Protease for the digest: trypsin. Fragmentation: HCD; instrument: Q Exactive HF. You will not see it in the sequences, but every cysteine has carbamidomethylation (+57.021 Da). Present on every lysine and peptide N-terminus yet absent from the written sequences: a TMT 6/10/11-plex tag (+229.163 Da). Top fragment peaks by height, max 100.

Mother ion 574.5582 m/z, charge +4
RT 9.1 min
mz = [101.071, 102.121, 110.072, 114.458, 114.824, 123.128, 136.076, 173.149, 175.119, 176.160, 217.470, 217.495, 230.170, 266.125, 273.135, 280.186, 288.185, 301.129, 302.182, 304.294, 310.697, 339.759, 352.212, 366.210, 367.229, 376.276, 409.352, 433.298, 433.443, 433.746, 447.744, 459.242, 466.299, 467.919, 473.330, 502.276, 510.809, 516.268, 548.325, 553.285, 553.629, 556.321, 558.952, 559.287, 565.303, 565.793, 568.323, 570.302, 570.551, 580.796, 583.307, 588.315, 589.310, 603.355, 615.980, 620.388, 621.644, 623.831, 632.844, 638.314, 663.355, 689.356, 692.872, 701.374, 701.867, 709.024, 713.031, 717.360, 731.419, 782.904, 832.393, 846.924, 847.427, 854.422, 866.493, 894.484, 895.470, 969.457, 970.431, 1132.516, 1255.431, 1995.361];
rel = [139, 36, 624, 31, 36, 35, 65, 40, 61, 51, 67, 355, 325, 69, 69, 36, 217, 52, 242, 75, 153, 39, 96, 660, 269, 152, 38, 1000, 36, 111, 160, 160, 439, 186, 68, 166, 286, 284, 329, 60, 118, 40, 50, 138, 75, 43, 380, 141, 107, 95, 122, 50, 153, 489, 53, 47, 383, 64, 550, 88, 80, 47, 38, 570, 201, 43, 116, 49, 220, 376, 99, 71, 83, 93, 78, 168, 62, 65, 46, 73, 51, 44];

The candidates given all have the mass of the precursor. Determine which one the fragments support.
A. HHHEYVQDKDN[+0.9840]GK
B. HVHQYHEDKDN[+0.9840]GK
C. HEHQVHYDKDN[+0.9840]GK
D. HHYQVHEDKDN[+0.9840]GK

Choice B (HVHQYHEDKDN[+0.9840]GK).

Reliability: secure, 99%
Annotated peaks: imm Q (101.071), imm H (110.072), imm Y (136.076), intact tag (230.170), internal-HQ (266.125), internal-YH-CO (273.135), internal-YH (301.129), b3++ (302.182), b4++ (366.210), b1 (367.229), y1 (376.276), y2 (433.298), b5++ (447.744), b2 (466.299), y8+++ (467.919), y5++ (510.809), b6++ (516.268), y3 (548.325), y6++ (568.323), precursor-NH3++++ (570.302), precursor-NH3++++ M+1 (570.551), b7++ (580.796), b10+++ (583.307), b3 (603.355), b11+++ (621.644), y7-H2O++ (623.831), y7++ (632.844), b8++ (638.314), y4 (663.355), y8++ (701.374), internal-EDKD (717.360), b4 (731.419), y9++ (782.904), y10++ (846.924), y10++ M+1 (847.427), b5 (894.484)